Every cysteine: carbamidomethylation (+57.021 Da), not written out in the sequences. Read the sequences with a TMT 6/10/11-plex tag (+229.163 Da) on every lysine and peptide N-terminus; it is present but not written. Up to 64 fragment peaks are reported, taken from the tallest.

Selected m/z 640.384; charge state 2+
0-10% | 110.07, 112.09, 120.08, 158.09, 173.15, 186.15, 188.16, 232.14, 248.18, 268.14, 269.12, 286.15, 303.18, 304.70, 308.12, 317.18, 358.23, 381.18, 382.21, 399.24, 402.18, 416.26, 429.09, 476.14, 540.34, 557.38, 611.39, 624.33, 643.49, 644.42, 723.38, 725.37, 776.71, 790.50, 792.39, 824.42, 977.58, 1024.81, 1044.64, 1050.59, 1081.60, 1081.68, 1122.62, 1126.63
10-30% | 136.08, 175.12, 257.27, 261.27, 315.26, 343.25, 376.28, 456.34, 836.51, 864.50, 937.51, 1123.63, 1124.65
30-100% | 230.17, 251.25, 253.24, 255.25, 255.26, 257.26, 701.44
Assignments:
mz,ion
175.12,y(1)
303.18,y(2)
416.26,y(3)
723.38,y(6)
824.42,y(7)
937.51,y(8)
343.25,b(1)
456.34,b(2)
557.38,b(3)
644.42,b(4)
701.44,b(5)
864.50,b(6)
977.58,b(7)
158.09,y(1)-NH3
286.15,y(2)-NH3
399.24,y(3)-NH3
315.26,a(1)
836.51,a(6)
308.12,int. SGY
112.09,imm. R-NH3
136.08,imm. Y
230.17,cleaved tag
Peptide candidates:
1. LLTSGYLQR	secure
Mods: only the fixed ones | Calculated monoisotopic mass: 1278.7499 Da | Explained intensity: 37% | Bonds covered: 8 of 8 | Protein: Ubiquitin thioesterase (A0A3Q2CN41) | Location: 172-180 | Taxon: Cyprinodon variegatus | Measured neutral mass: 1278.753 Da

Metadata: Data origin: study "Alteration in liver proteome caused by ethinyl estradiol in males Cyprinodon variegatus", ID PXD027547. Sample species: Cyprinodon variegatus. Liver proteins extracted in urea/thiourea/CHAPS by sonication, acetone precipitated, trypsin digested, TMT10-plex labelled, pooled, high-pH reversed-phase fractionated into 8 fractions; nanoLC (EASY-nLC) ESI-MS/MS on LTQ Orbitrap Elite. Proteolysis: trypsin. The peptides were measured on LTQ Orbitrap Elite.